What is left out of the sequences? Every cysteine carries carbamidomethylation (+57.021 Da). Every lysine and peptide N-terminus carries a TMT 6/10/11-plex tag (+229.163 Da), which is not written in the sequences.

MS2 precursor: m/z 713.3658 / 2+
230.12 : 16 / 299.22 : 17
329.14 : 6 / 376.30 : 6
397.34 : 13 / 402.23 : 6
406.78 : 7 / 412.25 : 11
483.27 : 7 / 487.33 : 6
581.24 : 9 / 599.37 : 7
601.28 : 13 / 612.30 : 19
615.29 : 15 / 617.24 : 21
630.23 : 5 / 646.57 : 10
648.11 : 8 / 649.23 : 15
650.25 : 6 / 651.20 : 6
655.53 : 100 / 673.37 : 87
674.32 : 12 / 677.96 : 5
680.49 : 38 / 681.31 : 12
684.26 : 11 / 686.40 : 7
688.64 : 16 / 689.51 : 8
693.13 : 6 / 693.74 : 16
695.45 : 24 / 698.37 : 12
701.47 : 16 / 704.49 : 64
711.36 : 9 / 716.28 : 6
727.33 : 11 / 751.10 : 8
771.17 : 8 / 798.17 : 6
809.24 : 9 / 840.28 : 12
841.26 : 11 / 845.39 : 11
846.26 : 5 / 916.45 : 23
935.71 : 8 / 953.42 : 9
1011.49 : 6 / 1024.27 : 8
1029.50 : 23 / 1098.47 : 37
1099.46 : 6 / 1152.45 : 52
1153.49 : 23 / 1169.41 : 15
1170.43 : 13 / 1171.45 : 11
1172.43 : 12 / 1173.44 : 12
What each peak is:
- 402.23: y(3) +NLR
- 617.24: y(5) +SQ
- 716.28: y(6) +V
- 845.39: y(7) +E
- 916.45: y(8) +A
- 1029.50: y(9) +I
- 397.34: b(1) +S(+79.97)
- 581.24: b(3) +IA
- 809.24: b(5) +EV
- 1024.27: b(7) +SQ
- 599.37: y(5)-H2O
- 698.37: y(6)-H2O
- 1011.49: y(9)-H2O
- 412.25: b(2)-H3PO4
- 483.27: b(3)-H3PO4
- 612.30: b(4)-H3PO4
- 711.36: b(5)-H3PO4
- 798.17: b(6)-H3PO4
- 704.49: precursor-H2O(2+)
- 846.26: y(7) 13C
Candidate sequences:
1. S(+79.97)IAEVSQNLR | confident, 99%
Modified residues: phosphorylation on S1; Chemical formula: C54[13C]4H102N16[15N]O22P; Theoretical neutral mass: 1424.7227 Da; From protein: Treslin (TICRR, Q7Z2Z1); Protein positions: 865-874; Species: Homo sapiens

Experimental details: Sample source (organism): Homo sapiens. The study examines how short (3 h) amino acid withdrawal remodels the phosphoproteome of cytosolic and nuclear fractions of HEK293T cells. Fractionated samples from fed and starved cells were combined by TMT labelling, enriched for phosphopeptides and split into high-pH fractions. The sample: strain: HEK293T; material: cells; extract: phosphopeptide enrichment (Fe-NTA); fraction: 4. Digestion: trypsin. Setup: Orbitrap Fusion Lumos, CID. Fragments were measured at unit resolution, so match them within 0.5 m/z.